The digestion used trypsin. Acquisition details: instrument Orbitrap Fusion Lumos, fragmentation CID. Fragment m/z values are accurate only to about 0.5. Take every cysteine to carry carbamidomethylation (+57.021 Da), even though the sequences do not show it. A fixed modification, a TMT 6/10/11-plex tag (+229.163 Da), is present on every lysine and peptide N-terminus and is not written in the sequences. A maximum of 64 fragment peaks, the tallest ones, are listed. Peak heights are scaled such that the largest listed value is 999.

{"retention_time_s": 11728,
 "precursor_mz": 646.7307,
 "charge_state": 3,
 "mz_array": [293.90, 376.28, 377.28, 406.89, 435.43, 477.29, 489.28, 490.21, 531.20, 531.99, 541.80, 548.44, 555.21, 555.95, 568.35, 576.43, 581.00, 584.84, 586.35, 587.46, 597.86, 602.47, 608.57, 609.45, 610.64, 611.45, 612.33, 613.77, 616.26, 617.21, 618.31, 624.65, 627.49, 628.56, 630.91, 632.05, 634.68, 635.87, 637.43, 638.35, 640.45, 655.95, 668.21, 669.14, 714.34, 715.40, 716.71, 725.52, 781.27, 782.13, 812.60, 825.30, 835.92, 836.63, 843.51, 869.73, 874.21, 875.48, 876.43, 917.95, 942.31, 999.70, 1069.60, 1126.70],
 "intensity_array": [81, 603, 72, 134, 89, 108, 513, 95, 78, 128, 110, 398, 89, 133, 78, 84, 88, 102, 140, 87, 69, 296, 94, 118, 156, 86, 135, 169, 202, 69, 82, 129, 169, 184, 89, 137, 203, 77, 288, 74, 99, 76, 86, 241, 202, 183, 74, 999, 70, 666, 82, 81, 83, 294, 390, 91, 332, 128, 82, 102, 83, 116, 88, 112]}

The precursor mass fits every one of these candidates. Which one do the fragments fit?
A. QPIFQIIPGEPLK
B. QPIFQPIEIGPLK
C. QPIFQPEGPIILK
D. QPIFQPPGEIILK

Selected: C, QPIFQPEGPIILK.

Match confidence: firm
Fragment ions:
mz,ion
725.52,b11++
782.13,b12++
376.28,y1
489.28,y2
548.44,y8++
843.51,b5
602.47,y3
669.14,b10++
612.33,y9++ or b9++
406.89,y5++
1126.70,b8
490.21,y2 isotope
869.73,y6
435.43,y6++
1069.60,b7
812.60,y5
568.35,b3
377.28,y1 isotope